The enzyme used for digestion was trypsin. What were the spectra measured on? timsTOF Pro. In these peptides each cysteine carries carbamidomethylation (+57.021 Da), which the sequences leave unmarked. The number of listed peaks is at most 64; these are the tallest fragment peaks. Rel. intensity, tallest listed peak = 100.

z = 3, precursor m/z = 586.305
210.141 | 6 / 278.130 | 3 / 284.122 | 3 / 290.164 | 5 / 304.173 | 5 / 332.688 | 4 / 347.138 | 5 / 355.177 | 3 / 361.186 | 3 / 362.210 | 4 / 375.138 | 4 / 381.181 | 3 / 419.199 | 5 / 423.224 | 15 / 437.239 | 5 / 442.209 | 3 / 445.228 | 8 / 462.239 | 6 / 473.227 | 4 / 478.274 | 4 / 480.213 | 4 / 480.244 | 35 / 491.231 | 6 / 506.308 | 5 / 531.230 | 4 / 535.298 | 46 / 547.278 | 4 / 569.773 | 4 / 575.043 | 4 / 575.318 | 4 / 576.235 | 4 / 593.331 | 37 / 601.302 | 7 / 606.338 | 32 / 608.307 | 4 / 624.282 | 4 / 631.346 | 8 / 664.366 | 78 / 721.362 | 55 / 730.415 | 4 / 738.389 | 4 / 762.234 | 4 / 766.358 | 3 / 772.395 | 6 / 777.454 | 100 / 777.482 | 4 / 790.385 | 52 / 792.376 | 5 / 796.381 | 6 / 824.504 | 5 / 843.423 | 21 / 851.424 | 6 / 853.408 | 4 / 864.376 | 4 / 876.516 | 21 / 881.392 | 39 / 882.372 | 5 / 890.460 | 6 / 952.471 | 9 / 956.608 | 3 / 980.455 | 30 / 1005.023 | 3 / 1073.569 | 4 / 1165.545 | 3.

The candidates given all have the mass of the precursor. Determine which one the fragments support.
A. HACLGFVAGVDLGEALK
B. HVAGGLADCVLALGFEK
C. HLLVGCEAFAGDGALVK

B = HVAGGLADCVLALGFEK.

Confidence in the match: 0.99
Matched peaks: b3-H2O at 290.164, y6^2+ at 332.688, b8^2+ at 361.186, y3 at 423.224, y4-H2O at 462.239, y4 at 480.244, b6 at 535.298, b11^2+ at 547.278, y5-H2O at 575.318, y5 at 593.331, b7 at 606.338, y6 at 664.366, b8 at 721.362, y7 at 777.454, y8 at 876.516, b9 at 881.392, a10 at 952.471, b10 at 980.455